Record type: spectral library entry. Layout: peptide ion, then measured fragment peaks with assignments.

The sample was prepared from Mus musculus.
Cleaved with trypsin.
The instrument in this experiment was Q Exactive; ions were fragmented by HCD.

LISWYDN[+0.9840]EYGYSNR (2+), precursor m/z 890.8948
129.1012 7
130.0641 7
132.0801 15
136.0750 18 imm Y
159.0907 42 imm W
175.1182 23 y1
187.0854 14
199.1794 95 a2
201.1220 11 int. IS
227.1741 43 b2
233.1642 10
235.1064 7
244.0910 20
246.1224 39 int. SW-CO
261.1573 14
263.1013 7
274.1172 51 int. SW
291.1650 11
296.1952 14 b3-H2O
312.1534 9
314.2060 23 b3
322.1521 10
363.1653 17
369.1909 8
376.1886 25 y3
391.1599 13
404.2509 10
437.1816 12 int. SWY
459.2190 7
476.2480 18
482.2770 10 b4-H2O
504.2408 23
539.2546 9 y4
548.3023 6
596.2755 34 y5
603.3115 8
605.3219 44
676.3387 13
720.3481 44
759.3387 47 y6
763.3680 37
831.3781 10
849.3891 27
876.4566 16
888.3788 45 y7
948.4580 27
986.3894 7 y8-NH3
989.5311 9
1002.4229 13
1003.4070 60 y8
1077.4967 17
1117.4502 20
1118.4340 81 y9
1160.5330 9
1178.5488 61
1263.4960 8 y10-H2O
1277.6122 35
1280.5188 24
1281.4978 100 y10
1390.7019 7
1467.5854 23 y11
1536.5812 7
1553.6254 21
1554.6068 73 y12
Est. probability: 0.99